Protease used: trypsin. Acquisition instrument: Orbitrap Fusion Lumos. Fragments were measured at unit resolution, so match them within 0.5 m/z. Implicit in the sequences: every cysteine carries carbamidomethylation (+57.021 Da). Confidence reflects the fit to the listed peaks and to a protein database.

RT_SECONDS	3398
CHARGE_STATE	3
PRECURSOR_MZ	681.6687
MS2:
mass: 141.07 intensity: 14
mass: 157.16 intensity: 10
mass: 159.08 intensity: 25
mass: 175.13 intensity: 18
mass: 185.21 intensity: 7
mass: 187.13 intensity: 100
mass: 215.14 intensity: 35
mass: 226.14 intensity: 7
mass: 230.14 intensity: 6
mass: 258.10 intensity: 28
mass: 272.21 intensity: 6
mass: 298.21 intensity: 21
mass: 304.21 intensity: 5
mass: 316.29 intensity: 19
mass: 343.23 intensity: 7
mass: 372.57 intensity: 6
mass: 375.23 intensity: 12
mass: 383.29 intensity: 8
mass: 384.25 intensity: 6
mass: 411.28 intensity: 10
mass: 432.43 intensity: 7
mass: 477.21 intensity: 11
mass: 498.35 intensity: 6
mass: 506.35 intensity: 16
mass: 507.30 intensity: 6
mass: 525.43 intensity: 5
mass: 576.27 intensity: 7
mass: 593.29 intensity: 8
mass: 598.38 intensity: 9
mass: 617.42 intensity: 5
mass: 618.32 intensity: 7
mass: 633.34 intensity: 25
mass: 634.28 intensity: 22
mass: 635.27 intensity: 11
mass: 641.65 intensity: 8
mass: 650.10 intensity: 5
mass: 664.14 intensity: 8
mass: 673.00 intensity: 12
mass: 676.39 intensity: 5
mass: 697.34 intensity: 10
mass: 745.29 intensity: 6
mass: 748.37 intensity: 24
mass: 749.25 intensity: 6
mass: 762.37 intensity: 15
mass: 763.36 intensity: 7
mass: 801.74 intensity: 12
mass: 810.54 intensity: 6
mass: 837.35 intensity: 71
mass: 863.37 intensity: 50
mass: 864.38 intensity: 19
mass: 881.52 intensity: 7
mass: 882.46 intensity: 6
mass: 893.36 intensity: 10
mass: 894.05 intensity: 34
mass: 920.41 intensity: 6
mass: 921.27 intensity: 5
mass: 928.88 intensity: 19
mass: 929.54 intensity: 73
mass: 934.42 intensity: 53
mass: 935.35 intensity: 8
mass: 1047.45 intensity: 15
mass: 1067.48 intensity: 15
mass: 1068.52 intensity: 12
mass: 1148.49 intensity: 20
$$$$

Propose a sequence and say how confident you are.
GEAIARPQEDITQQMAER [99%]

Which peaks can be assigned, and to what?
y1	175.13
y2	304.21
y3	375.23
y4	506.35
y5	634.28
y6	762.37
y7	863.37
y7++	432.43
y13++	801.74
y14++	837.35
y15++	893.36
y16++	928.88
b2	187.13
b3	258.10
b6	598.38
b9++	477.21
b10	1067.48
y1-H2O	157.16
y6-NH3	745.29
b10-H2O++	525.43
a2	159.08
a3	230.14
a4	343.23
y4 13C	507.30
y5 13C	635.27
y6 13C	763.36
y7 13C	864.38
b10 13C	1068.52

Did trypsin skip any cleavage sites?
No, none.

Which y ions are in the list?
y1, y2, y3, y4, y5, y6, y7, y13, y14, y15 and y16.

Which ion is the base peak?
The peak at m/z 187.13 is the ion b2, which here means the first 2 residues (GE), charge 1+.

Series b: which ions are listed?
b2, b3, b6, b9 and b10.